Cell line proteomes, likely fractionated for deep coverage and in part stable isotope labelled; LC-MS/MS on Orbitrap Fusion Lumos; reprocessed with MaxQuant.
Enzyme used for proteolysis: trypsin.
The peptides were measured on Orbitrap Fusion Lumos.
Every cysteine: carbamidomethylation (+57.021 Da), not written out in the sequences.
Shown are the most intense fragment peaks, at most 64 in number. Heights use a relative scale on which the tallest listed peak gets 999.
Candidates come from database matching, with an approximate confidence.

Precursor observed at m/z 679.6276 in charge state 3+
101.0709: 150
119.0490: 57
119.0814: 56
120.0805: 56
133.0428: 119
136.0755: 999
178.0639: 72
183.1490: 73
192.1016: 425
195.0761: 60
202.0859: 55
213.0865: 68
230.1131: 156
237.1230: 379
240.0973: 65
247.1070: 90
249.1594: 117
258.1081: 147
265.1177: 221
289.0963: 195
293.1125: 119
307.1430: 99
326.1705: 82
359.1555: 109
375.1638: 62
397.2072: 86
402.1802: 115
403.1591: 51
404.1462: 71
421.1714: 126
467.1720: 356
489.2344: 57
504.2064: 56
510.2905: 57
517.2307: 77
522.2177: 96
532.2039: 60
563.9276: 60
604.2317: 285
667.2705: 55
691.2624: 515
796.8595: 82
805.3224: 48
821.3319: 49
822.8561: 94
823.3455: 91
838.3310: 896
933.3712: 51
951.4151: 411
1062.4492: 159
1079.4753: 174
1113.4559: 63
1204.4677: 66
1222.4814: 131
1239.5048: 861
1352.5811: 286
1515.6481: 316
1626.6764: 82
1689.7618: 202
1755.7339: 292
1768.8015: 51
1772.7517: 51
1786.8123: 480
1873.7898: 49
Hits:
* YTQEYICQIFSHCCK: 0.99
PTMs: only the fixed ones; Calculated mass: 2035.8590 Da; Precursor mass error: +0.9 ppm; Matched intensity: 76%; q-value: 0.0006
Explained peaks:
101.0709 → imm Q
120.0805 → imm F
133.0428 → imm C(cam)
136.0755 → imm Y
230.1131 → internal TQ
237.1230 → a2
240.0973 → internal QE-H2O
247.1070 → b2-H2O
258.1081 → internal QE
265.1177 → b2
289.0963 → internal CQ
293.1125 → internal EY
307.1430 → y2
359.1555 → internal TQE
375.1638 → b3-H2O
402.1802 → internal ICQ
403.1591 → internal QEY-H2O
421.1714 → internal QEY
467.1720 → y3
504.2064 → b4-H2O
522.2177 → b4
604.2317 → y4
667.2705 → b5-H2O
691.2624 → y5
822.8561 → y12++
838.3310 → y6
951.4151 → y7
1062.4492 → y8-NH3
1079.4753 → y8
1222.4814 → y9-NH3
1239.5048 → y9
1352.5811 → y10
1515.6481 → y11
1626.6764 → y12-H2O
1755.7339 → y13-NH3
1772.7517 → y13
1873.7898 → y14